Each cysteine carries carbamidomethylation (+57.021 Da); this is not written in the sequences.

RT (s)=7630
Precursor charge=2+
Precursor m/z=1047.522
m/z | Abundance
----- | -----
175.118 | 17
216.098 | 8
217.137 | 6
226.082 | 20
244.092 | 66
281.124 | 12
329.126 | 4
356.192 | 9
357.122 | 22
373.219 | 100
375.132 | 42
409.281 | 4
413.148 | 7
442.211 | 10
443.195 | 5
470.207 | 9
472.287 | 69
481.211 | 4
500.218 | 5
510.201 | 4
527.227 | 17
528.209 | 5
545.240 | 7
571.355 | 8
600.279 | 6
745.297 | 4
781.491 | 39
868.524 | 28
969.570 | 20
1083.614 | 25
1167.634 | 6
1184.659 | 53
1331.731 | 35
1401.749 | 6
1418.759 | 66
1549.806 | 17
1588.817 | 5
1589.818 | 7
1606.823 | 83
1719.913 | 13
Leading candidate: ENMIGMSFTNTSPLVVPTR
Estimated confidence: 99%
Calculated mass: 2093.0285 Da; Matched intensity: 92%; Bond coverage: 15 of 18; Neutral mass: 2093.029 Da
Peak identities:
175.118	y1
216.098	a2
226.082	b2-H2O
244.092	b2
356.192	y3-NH3
357.122	b3-H2O
373.219	y3
375.132	b3
409.281	int PLVV
470.207	b4-H2O
472.287	y4
527.227	b5-H2O
528.209	b5-NH3
545.240	b5
571.355	y5
745.297	b7-H2O
781.491	y7
868.524	y8
969.570	y9
1083.614	y10
1167.634	y11-NH3
1184.659	y11
1331.731	y12
1418.759	y13
1549.806	y14
1588.817	y15-H2O
1589.818	y15-H2O M+1
1606.823	y15
1719.913	y16

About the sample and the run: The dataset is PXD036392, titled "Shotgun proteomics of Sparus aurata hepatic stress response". The sample under study is from Sparus aurata. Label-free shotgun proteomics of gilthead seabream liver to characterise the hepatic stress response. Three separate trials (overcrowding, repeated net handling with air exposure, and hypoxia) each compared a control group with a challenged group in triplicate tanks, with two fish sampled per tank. Recorded for this sample: material: liver; trial: overcrowding; time: 54 days. The proteins had been digested by trypsin. Tandem mass spectra were obtained on Q Exactive.